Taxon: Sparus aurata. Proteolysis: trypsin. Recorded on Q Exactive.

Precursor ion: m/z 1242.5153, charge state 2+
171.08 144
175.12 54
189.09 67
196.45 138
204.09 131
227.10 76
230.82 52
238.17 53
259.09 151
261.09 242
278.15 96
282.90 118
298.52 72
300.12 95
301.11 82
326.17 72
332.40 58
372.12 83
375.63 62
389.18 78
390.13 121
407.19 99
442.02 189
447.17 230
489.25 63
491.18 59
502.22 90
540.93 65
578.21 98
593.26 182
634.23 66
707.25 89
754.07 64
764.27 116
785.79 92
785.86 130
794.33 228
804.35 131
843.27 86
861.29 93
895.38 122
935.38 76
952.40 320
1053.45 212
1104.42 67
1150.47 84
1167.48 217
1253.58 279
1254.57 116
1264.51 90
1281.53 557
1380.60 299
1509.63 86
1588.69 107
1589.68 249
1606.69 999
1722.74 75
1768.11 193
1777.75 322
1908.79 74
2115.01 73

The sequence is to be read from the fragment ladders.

The precursor, m/z 1242.5153 with charge state 2+, has neutral mass 2483.016 Da.

y ions read from the C-terminal end; the starting point is water plus a proton (19.018):
y2 278.15: +259.13 = a mass that would fit K + M
y3 407.19: +129.04 = E
y(n) 593.26: +186.07 = a mass that would fit W, or A + D, or E + G
y(n) 794.33: +201.07 = a mass that would fit N + S
y(n) 895.38: +101.05 = T
y(n) 952.40: +57.02 = G
y(n) 1053.45: +101.05 = T
y(n) 1167.48: +114.03 = N
y(n) 1281.53: +114.05 = N
y(n) 1380.60: +99.07 = V
y(n) 1509.63: +129.03 = E
y(n) 1606.69: +97.06 = P
Delta mass, final y ion to intact peptide (MH+): 877.33 = a stretch of undetermined residues

b ladder from the N-terminus, baseline proton = 1.007:
b2 189.09: +188.08 = a mass that would fit S + T
b4 447.17: +258.08 = maybe E + E
b5 578.21: +131.04 = M
b6 707.25: +129.04 = E
b7 764.27: +57.02 = G

Across the two ladders, b 764.27 to the complement of y 1606.69: 114.07 = N

Partial sequence: <188.08><258.08>MEGNPEVNNTGT<201.07><186.07>E<259.13>.

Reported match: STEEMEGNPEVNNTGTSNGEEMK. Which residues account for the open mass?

ST weighs 188.080, for the gap of 188.08.
EE weighs 258.085, for the gap of 258.08.
SN weighs 201.075, for the gap of 201.07.
GE weighs 186.064, for the gap of 186.07.
MK weighs 259.135, for the gap of 259.13.
Total: 2483.006 Da calculated, 2483.016 Da from the precursor.

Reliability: confident, 99%
Peak identities:
| m/z | ion |
|---|---|
| 1606.69 | y15+ |
| 1281.53 | y12+ |
| 952.40 | y9+ |
| 1380.60 | y13+ |
| 1589.68 | y15-NH3+ |
| 261.09 | internal-EM |
| 447.17 | b4+ |
| 794.33 | y7+ |
| 1167.48 | y11+ |
| 1053.45 | y10+ |
| 593.26 | y5+ |
| 259.09 | internal-EE |
| 171.08 | b2-H2O+ |
| 895.38 | y8+ |
| 390.13 | internal-EEM |
| 764.27 | b7+ |
| 1588.69 | y15-H2O+ |
| 407.19 | y3+ |
| 578.21 | b5+ |
| 278.15 | y2+ |
| 300.12 | b3-H2O+ |
| 861.29 | b8-NH3+ |
| 1264.51 | y12-NH3+ |
| 707.25 | b6+ |
| 1509.63 | y14+ |
| 1150.47 | y11-NH3+ |
| 372.12 | internal-EEM-H2O |
| 301.11 | internal-EGN |
| 389.18 | y3-H2O+ |
| 227.10 | internal-PE |
| 326.17 | internal-PEV |
| 189.09 | b2+ |
| 491.18 | internal-TEEM |